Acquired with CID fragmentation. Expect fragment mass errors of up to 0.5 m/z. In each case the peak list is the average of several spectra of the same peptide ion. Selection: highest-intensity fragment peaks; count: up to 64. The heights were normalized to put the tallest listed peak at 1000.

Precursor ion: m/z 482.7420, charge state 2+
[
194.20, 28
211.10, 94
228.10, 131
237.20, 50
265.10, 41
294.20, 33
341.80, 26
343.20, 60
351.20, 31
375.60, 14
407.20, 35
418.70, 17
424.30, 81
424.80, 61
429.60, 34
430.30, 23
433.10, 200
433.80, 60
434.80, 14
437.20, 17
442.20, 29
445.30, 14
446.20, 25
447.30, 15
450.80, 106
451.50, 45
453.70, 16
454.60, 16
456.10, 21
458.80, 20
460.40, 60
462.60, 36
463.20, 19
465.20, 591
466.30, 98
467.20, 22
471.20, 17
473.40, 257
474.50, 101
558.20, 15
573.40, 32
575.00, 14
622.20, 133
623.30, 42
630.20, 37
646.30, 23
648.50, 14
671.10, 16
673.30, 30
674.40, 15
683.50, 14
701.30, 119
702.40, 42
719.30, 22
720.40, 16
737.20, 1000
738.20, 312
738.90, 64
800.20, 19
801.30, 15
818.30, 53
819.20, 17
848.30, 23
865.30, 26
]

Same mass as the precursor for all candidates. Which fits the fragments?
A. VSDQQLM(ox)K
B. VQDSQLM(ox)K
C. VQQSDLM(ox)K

Candidate B.

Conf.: high
Fragment annotation:
y6 737.20
y6 13C 738.20
prec-18^2 473.40
y7^2 433.10
y5 622.20
b2 228.10
b2-17 211.10
y7-18^2 424.30
b3 343.20
b7 818.30
y5 13C 623.30
y3 407.20
y2 294.20
y7 865.30
b4 430.30
y7-17 848.30
y6-18 719.30
b7 13C 819.20